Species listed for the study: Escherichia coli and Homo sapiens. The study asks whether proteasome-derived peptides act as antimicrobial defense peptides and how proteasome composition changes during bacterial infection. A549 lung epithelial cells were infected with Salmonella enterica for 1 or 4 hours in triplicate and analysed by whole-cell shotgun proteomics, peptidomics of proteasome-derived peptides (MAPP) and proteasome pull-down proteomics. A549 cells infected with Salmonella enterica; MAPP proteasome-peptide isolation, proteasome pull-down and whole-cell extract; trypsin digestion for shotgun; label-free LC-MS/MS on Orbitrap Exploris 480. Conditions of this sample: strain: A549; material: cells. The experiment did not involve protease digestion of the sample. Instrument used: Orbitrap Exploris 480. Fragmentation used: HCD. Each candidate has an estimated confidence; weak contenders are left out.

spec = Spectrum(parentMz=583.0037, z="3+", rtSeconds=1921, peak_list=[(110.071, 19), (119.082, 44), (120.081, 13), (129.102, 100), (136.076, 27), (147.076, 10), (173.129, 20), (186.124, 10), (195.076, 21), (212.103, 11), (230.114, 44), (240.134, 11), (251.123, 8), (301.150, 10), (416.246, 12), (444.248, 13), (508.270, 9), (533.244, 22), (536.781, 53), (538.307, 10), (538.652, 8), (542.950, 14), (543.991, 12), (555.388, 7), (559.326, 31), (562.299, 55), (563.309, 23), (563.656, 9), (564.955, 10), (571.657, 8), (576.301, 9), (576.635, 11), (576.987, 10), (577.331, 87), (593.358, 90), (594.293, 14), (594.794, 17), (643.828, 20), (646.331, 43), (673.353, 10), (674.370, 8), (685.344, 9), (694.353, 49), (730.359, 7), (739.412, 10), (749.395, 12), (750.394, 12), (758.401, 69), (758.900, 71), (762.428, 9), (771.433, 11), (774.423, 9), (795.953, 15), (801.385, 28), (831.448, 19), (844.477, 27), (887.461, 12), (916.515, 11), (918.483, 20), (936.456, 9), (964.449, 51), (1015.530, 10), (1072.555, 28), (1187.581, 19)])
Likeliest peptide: RIYELRNKERISVA (0.90)
Calculated monoisotopic mass: 1745.9901 Da
Bonds covered: 4 of 13
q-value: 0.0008
Source protein: Proteasome subunit beta type-5 (PSMB5, P28074)
Position in protein: 123-136
Protein's organism: Homo sapiens
Residues whose order the peaks leave open: Y3-E4, L5-R6, N7-A14
Peak annotations: 593.358 [y10^2], 577.331 [prec-NH3^3], 562.299 [b4], 136.076 [Imm-Y], 795.953 [y13^2], 416.246 [b6^2], 771.433 [b12-NH3^2], 916.515 [y8], 739.412 [y12^2]